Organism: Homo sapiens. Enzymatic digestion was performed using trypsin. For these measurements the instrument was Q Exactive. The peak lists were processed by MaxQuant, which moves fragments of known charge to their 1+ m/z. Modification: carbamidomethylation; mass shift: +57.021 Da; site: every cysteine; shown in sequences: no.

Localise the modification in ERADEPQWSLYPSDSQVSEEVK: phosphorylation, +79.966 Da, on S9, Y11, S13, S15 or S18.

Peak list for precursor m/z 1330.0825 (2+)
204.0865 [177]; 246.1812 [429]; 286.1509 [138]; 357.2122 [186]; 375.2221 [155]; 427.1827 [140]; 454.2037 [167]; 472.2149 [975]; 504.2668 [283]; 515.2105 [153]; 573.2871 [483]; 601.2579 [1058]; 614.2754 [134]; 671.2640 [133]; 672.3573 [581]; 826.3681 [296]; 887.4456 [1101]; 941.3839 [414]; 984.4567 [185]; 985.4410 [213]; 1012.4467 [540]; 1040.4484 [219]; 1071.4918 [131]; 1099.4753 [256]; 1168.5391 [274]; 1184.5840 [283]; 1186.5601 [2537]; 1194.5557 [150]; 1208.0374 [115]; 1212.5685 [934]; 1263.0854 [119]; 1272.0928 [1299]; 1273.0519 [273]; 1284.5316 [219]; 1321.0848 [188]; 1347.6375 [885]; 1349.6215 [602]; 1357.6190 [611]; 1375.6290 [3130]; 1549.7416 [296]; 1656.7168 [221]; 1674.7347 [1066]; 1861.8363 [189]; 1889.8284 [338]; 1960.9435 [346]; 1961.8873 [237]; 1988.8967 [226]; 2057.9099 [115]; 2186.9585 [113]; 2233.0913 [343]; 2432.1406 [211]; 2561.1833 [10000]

Ion evidence (y5 at 671.2640, b16 at 1889.8284 and b17 at 1988.8967) fits S18, not S15. The ion evidence from b14 at 1674.7347, b16 at 1889.8284 and b17 at 1988.8967 matches a modified S18 and not a modification on S13. A modification at S18 accounts for b11 at 1375.6290, b14 at 1674.7347 and b16 at 1889.8284, whereas one at Y11 does not. The site is S18, and the peptide is written ERADEPQWSLYPSDSQVS(+79.97)EEVK.

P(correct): 0.99
What each peak is: 246.1812 (y2); 286.1509 (b2); 357.2122 (y3-H2O); 375.2221 (y3); 454.2037 (b4-H2O); 472.2149 (b4); 504.2668 (y4); 515.2105 (int. PSDSQ); 573.2871 (y5-H3PO4); 601.2579 (b5); 614.2754 (int. PSDSQV); 671.2640 (y5); 672.3573 (y6-H3PO4); 826.3681 (b7); 887.4456 (y8-H3PO4); 984.4567 (a8); 1012.4467 (b8); 1071.4918 (a9); 1099.4753 (b9); 1186.5601 (y11-H3PO4); 1194.5557 (b10-H2O); 1208.0374 (b21-H3PO4++); 1212.5685 (b10); 1284.5316 (y11); 1321.0848 (precursor-H2O++); 1347.6375 (a11); 1349.6215 (y12-H3PO4); 1357.6190 (b11-H2O); 1375.6290 (b11); 1549.7416 (y14-H3PO4); 1656.7168 (b14-H2O); 1674.7347 (b14); 1861.8363 (a16); 1889.8284 (b16); 1960.9435 (y17-H3PO4); 1988.8967 (b17); 2057.9099 (b18-H3PO4); 2186.9585 (b19-H3PO4); 2432.1406 (y21-H3PO4)